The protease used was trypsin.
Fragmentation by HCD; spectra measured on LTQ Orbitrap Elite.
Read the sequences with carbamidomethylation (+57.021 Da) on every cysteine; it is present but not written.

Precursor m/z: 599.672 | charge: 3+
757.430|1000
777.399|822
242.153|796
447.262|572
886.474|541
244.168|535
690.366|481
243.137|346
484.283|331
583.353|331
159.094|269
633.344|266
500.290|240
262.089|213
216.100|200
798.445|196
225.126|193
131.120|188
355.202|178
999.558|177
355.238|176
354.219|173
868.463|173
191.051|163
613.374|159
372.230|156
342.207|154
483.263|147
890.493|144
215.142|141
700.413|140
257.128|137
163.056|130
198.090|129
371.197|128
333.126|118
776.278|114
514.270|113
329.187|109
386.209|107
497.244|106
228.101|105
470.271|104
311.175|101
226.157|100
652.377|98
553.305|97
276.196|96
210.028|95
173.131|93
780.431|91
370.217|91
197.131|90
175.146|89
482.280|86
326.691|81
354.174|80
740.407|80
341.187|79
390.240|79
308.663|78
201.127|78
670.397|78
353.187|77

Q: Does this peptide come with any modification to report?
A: Negative.

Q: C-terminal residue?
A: K = lysine.

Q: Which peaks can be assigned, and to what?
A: y2 (244.168); y3 (372.230); y4 (500.290); y5 (613.374); y6 (700.413); y7 (757.430); y8 (886.474); y9 (999.558); b2 (242.153); b3 (355.238); b4 (484.283); b5 (583.353); b7 (798.445); y2-H2O (226.157); y3-H2O (354.219); y3-NH3 (355.202); y4-H2O (482.280); y4-NH3 (483.263); y7-NH3 (740.407); y7-H2O++ (370.217); y8-H2O (868.463); b2-NH3 (225.126); b6-H2O (652.377); b7-H2O (780.431); internal-SL-CO (173.131); internal-SQ-H2O (198.090); internal-SL (201.127); internal-LE-CO (215.142); internal-SQ (216.100); internal-LE (243.137); internal-QQ (257.128); internal-SQL-H2O (311.175); internal-SQL (329.187); internal-LEV (342.207); internal-QLE-H2O (353.187); internal-QLE (371.197); internal-GSLQ (386.209); internal-QLEV (470.271)

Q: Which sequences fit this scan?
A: LQLEVSQLEGSLQQPK
Posterior probability: 0.90